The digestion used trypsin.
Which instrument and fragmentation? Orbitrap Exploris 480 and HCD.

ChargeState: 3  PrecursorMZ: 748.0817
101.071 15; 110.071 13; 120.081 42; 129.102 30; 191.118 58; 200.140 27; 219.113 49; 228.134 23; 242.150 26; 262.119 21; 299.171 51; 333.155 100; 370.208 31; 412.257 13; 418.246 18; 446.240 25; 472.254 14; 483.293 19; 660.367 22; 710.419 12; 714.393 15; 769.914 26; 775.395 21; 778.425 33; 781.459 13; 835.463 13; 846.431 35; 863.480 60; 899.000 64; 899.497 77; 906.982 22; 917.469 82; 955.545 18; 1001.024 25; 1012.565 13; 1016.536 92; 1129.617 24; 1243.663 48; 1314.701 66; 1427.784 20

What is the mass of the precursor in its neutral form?
Computed: 2241.223 Da. Method: (m/z − 1.00728) × 3.

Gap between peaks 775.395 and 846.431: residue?
With a residue mass of 71.037, alanine (A) matches the gap of 71.036.

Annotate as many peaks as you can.
y5 at 660.367, y6 +D at 775.395, y7 +A at 846.431, y8 +A at 917.469, y9 +V at 1016.536, y10 +I at 1129.617, y11 +N at 1243.663, y12 +A at 1314.701, y13 +I at 1427.784, y13²⁺ at 714.393, y14²⁺ +Q at 778.425, y16²⁺ +GI at 863.480, y17²⁺ +A at 899.000, y18²⁺ +L at 955.545, y19²⁺ +N at 1012.565, b2 +AF at 219.113, b3 +N at 333.155, b4 +L at 446.240, y1-H2O at 129.102, y14-NH3²⁺ at 769.914, a2 at 191.118, a4 at 418.246, internal-NL-CO at 200.140, internal-NL at 228.134, internal-IQ at 242.150, internal-FN at 262.119, internal-NLA at 299.171, internal-AGIQ at 370.208, internal-GIQI at 412.257, imm Q at 101.071, imm F at 120.081, y17²⁺ isotope at 899.497

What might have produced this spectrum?
AFNLAGIQIANIVAADEEVRK - near certain, 99%

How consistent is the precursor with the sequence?
Error in ppm: +5.1 (calculated m/z 748.0779).

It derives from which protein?
cysteine-S-conjugate beta-lyase (Amuc_1798, B2UN05), residues 233 to 253.

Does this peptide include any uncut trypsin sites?
Yes; the enzyme missed 1, after R20.